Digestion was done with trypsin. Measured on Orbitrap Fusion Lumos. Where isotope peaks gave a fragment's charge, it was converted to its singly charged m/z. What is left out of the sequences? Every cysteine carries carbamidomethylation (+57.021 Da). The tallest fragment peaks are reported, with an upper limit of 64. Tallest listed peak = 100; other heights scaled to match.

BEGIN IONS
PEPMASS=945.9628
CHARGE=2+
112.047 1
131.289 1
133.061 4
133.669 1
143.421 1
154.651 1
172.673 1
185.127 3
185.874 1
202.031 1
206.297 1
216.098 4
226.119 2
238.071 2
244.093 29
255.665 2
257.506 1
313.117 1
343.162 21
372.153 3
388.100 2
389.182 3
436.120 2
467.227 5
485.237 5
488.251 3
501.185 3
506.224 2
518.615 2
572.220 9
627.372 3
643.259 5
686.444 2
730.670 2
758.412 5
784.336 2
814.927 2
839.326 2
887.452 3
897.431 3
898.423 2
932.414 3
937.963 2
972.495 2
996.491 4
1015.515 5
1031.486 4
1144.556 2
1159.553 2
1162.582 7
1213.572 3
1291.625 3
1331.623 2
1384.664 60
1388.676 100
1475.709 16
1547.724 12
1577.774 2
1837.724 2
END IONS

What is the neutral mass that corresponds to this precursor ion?
Using (m/z − 1.00728) × 2, the mass is 1889.911 Da.

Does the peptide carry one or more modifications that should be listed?
Yes, the peptide carries a heavy SILAC label on R16.

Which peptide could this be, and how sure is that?
LSNTSPEFQEMSLLER(+10)
ID confidence: 99%

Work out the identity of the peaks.
| m/z | ion |
|---|---|
| 185.13 | y1 |
| 216.10 | int. NT |
| 485.24 | b5-H2O |
| 627.37 | y5 |
| 758.41 | y6 |
| 887.45 | y7 |
| 1015.52 | y8 |
| 1162.58 | y9 |
| 1291.63 | y10 |
| 1388.68 | y11 |
| 1475.71 | y12 |

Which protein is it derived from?
Phosphatidylinositol-3-phosphatase SAC1 (SACM1L, Q9NTJ5), residues 146 to 161.

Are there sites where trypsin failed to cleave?
No, none.